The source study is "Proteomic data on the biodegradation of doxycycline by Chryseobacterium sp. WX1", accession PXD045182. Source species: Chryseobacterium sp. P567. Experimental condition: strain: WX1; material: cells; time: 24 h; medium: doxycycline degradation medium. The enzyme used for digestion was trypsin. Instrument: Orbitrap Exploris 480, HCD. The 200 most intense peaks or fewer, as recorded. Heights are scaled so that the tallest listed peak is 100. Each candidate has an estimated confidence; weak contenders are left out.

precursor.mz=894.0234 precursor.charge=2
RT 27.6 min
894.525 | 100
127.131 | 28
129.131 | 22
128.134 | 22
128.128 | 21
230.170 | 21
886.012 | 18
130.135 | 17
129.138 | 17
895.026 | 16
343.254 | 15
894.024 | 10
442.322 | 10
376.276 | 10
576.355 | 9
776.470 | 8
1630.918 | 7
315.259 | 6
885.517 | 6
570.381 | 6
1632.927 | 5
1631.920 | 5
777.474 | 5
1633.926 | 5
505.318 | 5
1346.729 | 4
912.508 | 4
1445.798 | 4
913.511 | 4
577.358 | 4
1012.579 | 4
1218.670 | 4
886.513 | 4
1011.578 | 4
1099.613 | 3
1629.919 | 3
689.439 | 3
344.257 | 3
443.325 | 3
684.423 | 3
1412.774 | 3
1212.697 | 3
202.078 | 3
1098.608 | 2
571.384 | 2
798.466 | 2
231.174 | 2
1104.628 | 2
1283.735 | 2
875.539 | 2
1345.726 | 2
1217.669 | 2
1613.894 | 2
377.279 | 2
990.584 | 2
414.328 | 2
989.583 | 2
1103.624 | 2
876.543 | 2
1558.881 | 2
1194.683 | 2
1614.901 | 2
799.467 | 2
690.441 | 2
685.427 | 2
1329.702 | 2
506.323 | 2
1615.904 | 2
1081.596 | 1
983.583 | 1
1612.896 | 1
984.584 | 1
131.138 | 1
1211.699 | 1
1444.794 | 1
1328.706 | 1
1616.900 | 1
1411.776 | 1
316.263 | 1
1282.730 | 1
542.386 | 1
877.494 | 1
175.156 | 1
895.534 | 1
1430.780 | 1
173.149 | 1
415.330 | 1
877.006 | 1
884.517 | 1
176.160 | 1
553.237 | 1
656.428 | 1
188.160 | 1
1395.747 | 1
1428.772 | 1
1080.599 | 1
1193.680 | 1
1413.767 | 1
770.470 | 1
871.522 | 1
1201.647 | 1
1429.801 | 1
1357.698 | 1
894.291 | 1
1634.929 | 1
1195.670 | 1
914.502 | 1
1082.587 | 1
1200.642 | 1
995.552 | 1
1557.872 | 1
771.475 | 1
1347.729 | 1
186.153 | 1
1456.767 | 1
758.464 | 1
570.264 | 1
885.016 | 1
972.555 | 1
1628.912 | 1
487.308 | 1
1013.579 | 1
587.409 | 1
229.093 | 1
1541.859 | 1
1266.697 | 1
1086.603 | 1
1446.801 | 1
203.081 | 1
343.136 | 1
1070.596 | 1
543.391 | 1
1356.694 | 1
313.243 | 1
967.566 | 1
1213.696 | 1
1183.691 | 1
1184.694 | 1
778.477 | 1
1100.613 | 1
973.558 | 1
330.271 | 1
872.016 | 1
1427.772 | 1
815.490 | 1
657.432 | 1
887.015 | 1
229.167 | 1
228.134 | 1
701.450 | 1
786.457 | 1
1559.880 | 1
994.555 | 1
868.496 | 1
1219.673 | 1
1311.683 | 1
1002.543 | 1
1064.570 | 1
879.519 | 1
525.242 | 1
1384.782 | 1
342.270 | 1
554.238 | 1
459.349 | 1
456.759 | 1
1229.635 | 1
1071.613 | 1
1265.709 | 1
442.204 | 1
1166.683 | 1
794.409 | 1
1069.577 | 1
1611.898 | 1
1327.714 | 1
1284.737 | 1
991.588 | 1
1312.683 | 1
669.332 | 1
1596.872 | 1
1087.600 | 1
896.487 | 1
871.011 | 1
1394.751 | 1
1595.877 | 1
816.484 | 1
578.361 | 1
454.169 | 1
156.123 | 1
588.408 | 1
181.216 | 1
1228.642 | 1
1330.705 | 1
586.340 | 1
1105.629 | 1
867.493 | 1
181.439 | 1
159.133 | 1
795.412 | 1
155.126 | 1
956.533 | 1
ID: [+229.1629]-LVQNNNVSIAEK[+229.1629]
Confidence in the match: very high, 99%
Modified residues: a TMT 6/10/11-plex tag on the N-terminus and a TMT 6/10/11-plex tag on K12
Chemical formula: C72[13C]8H137N19[15N]2O24
Theoretical neutral mass: 1786.0354 Da
Precursor error: -1.8 ppm
Explained intensity: 58%
Order not shown by the fragments: none
Peak labels: 127.131 = reporter, 128.128 = reporter, 128.134 = reporter, 129.131 = reporter, 129.138 = reporter, 130.135 = reporter, 131.138 = reporter, 228.134 = internal-VQ, 229.093 = internal-NN, 230.170 = cleaved tag, 231.174 = cleaved tag iso1, 315.259 = a1, 316.263 = a1 iso1, 343.136 = internal-NNN, 343.254 = b1, 344.257 = b1 iso1, 376.276 = y1, 377.279 = y1 iso1, 414.328 = a2, 415.330 = a2 iso1, 442.204 = internal-NNNV, 442.322 = b2, 443.325 = b2 iso1, 487.308 = y2-H2O, 505.318 = y2, 506.323 = y2 iso1, 542.386 = a3, 543.391 = a3 iso1, 570.381 = b3, 571.384 = b3 iso1, 576.355 = y3, 577.358 = y3 iso1, 578.361 = y3 iso2, 656.428 = a4, 657.432 = a4 iso1, 684.423 = b4, 685.427 = b4 iso1, 689.439 = y4, 690.441 = y4 iso1, 758.464 = y5-H2O, 770.470 = a5, 771.475 = a5 iso1, 776.470 = y5, 777.474 = y5 iso1, 778.477 = y5 iso2, 798.466 = b5, 799.467 = b5 iso1, 875.539 = y6, 876.543 = y6 iso1, 884.517 = a6, 885.517 = p-NH3++, 894.024 = p++, 912.508 = b6, 913.511 = b6 iso1, 972.555 = y7-NH3, 973.558 = y7-NH3 iso1, 983.583 = a7, 984.584 = a7 iso1, 989.583 = y7, 990.584 = y7 iso1, 991.588 = y7 iso2, 994.555 = b7-NH3, 1011.578 = b7, 1012.579 = b7 iso1, 1013.579 = b7 iso2, 1080.599 = b8-H2O, 1086.603 = y8-NH3, 1087.600 = y8-NH3 iso1, 1098.608 = b8, 1103.624 = y8, 1104.628 = y8 iso1, 1105.629 = y8 iso2, 1183.691 = a9, 1184.694 = a9 iso1, 1193.680 = b9-H2O, 1200.642 = y9-NH3, 1201.647 = y9-NH3 iso1, 1211.699 = b9, 1217.669 = y9, 1265.709 = b10-NH3, 1282.730 = b10, 1327.714 = y10-H2O, 1328.706 = y10-NH3, 1329.702 = y10-NH3 iso1, 1330.705 = y10-NH3 iso2, 1345.726 = y10, 1394.751 = b11-NH3, 1411.776 = b11, 1427.772 = y11-NH3, 1444.794 = y11